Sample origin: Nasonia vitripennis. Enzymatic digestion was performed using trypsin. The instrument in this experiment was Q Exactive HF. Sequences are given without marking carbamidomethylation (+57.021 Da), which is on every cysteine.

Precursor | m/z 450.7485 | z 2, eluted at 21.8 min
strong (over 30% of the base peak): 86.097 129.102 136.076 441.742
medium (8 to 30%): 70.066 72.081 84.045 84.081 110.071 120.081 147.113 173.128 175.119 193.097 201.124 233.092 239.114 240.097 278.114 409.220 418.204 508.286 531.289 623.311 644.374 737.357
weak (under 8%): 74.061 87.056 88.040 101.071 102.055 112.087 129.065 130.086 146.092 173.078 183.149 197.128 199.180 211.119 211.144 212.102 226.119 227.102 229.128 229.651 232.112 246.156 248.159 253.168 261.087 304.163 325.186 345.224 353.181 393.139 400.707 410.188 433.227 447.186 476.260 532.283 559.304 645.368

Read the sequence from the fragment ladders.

In neutral form, the 2+ precursor at m/z 450.7485 has a mass of 899.482 Da.

y-ion ladder, read starting at the C-terminus, from H2O plus a proton (19.018):
y1 175.119: +156.101 = R
y2 304.163: +129.044 = E
y3 418.204: +114.041 = N
y4 531.289: +113.085 = L/I
y5 644.374: +113.085 = L/I
Gap from the last y ion to MH+: 256.12 = possibly Q + Q

These singly charged ions give only part of the sequence: [256.12]LLNER. Leu and Ile weigh the same, so both are written L.

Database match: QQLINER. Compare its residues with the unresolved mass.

The gap of 256.12 is QQ, calculated 256.117.
Its calculated mass is 899.482 Da, and the precursor gives 899.482.

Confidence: very high, 99%
Ion assignments: y1 +R 175.119, y2 +E 304.163, y3 +N 418.204, y4 +I 531.289, y5 +L 644.374, b2-H2O 239.114, b2-NH3 240.097, b3-NH3 353.181, a1 101.071, a2 229.128, precursor-H2O 2+ 441.742, immonium E-H2O 84.045, immonium L/I 86.097, immonium N 87.056, immonium E 102.055, immonium R-NH3 112.087
Another precursor seems to contribute: YNDVYAR (2+, m/z 450.71): y2 246.156, b2 278.114, b3 393.139, y3 409.220, y4 508.286, y5 623.311, y6 737.357